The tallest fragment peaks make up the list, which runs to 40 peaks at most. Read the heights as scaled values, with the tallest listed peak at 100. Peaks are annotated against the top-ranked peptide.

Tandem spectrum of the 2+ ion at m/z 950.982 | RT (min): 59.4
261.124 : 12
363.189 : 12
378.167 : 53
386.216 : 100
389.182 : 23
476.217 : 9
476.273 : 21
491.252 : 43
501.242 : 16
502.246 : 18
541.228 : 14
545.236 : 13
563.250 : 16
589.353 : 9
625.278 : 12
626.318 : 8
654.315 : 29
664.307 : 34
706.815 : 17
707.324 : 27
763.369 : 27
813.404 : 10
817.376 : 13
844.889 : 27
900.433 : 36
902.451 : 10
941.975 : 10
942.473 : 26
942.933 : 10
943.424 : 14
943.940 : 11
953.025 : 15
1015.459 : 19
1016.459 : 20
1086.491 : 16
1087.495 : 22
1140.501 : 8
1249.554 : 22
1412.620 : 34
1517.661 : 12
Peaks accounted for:
  942.473 precursor-17^2+
  389.182 b3
  476.273 y4
  563.250 b5
  545.236 b5-18
  261.124 b2
  363.189 y3
  902.451 y15^2+
  813.404 b14^2+
  941.975 precursor-18^2+
  476.217 b4
  589.353 y5
Suggested sequence: PYQSSPC[+57.0215]HIELILSEK, probability 0.50 or PYQSSPC[+57.0215]HIEIILSEK, probability 0.50
The sequence fits with Ile and with Leu.
Neutral mass: 1899.949 Da

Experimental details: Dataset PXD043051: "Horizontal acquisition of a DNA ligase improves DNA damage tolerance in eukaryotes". The analysed material came from Adineta vaga. Experimental condition: material: whole animal soluble protein extract. Proteins were subjected to digestion with trypsin. Instrument of acquisition: timsTOF Pro.